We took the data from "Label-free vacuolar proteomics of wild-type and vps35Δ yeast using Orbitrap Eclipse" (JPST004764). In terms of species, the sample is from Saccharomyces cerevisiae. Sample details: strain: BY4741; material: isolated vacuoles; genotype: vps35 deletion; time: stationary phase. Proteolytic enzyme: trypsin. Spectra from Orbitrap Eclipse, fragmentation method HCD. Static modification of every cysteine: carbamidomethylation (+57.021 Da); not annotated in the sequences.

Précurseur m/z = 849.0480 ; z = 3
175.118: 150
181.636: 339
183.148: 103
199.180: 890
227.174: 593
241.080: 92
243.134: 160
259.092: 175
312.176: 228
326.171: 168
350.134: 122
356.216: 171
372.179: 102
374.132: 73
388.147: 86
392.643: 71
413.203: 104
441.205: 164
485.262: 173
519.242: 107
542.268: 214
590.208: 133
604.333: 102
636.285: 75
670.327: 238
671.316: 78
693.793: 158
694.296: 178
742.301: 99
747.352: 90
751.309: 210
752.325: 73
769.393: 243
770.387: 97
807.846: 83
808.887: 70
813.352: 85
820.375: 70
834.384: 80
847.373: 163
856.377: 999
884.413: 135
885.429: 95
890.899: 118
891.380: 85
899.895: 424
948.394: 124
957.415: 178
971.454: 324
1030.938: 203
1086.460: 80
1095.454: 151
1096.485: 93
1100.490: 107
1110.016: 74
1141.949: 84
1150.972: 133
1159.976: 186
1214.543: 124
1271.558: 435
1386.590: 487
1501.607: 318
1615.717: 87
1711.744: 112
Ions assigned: 175.118 -> y1; 312.176 -> y2; 542.268 -> y4; 670.327 -> y5; 769.393 -> y6; 884.413 -> y7; 971.454 -> y8; 1100.490 -> y9; 1214.543 -> y10; 1271.558 -> y11; 636.285 -> y11(2+); 1386.590 -> y12; 693.793 -> y12(2+); 1501.607 -> y13; 751.309 -> y13(2+); 807.846 -> y14(2+); 1711.744 -> y15; 856.377 -> y15(2+); 899.895 -> y16(2+); 957.415 -> y17(2+); 1030.938 -> y18(2+); 1095.454 -> y19(2+); 1159.976 -> y20(2+); 227.174 -> b2; 356.216 -> b3; 485.262 -> b4; 747.352 -> b6; 834.384 -> b7; 742.301 -> y13-H2O(2+); 847.373 -> y15-H2O(2+); 890.899 -> y16-H2O(2+); 891.380 -> y16-NH3(2+); 948.394 -> y17-H2O(2+); 1086.460 -> y19-H2O(2+); 1150.972 -> y20-H2O(2+); 199.180 -> a2; 241.080 -> internal EE-H2O; 243.134 -> internal LE; 259.092 -> internal EE; 326.171 -> internal PID; 350.134 -> internal FDS; 388.147 -> internal GNES; 413.203 -> internal DSPI; 519.242 -> internal LEEF; 694.296 -> y12(2+) isotope
Possible sequences:
- LLEEFDSPIDN[+0.9840]GNESDVQTEHR	confident, 99%
Calculated mass: 2544.1252 Da; Precursor error: -1.2 ppm; Source protein: Bile pigment transporter 1 (BPT1, P14772); Protein positions: 871-892; Neutral mass: 2544.122 Da